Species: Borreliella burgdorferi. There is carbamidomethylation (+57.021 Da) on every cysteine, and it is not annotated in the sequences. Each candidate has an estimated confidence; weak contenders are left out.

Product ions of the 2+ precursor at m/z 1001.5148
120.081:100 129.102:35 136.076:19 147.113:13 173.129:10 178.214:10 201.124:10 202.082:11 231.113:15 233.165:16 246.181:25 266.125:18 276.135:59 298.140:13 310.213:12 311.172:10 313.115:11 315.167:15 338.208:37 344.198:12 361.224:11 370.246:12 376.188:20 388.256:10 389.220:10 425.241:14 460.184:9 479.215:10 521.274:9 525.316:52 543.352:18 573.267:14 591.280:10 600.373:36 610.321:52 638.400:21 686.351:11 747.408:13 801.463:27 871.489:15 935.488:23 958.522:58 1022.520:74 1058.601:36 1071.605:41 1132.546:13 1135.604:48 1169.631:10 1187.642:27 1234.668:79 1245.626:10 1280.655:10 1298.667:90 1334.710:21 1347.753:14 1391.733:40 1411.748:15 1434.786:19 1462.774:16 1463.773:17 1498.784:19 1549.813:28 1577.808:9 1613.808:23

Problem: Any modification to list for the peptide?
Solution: Yes, it carries oxidation on M13.

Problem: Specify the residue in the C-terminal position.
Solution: Valine [V].

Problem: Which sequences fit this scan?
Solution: GAFIDSIYISSTM[Oxidation]GPSIKV, probability 99%

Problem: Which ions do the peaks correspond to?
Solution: 120.081 is immonium F, 1298.667 is y12, 1234.668 is y12-CH4SO, 1022.520 is y10, 276.135 is b3, 958.522 is y10-CH4SO, 1135.604 is y11, 1071.605 is y11-CH4SO, 600.373 is y6, 1549.813 is y15-CH4SO, 246.181 is y2, 935.488 is y9, 1613.808 is y15, 376.188 is FID internal, 1434.786 is y14-CH4SO, 1498.784 is y14, 136.076 is immonium Y, 543.352 is y5, 871.489 is y9-CH4SO, 1411.748 is y13, 1347.753 is y13-CH4SO, 573.267 is b6-H2O, 747.408 is y7, 361.224 is a4, 686.351 is b7-H2O, 389.220 is b4, 479.215 is DSIY internal, 591.280 is b6, 1280.655 is y12-H2O

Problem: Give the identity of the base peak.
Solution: That peak, m/z 120.081, is immonium F: the immonium ion of phenylalanine.

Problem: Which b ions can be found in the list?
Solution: b3, b4 and b6.

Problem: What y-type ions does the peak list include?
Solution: y2, y5, y6, y7, y9, y10, y11, y12, y13, y14 and y15.

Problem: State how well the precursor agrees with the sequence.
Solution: Calc. m/z 1001.5137, error +1.1 ppm.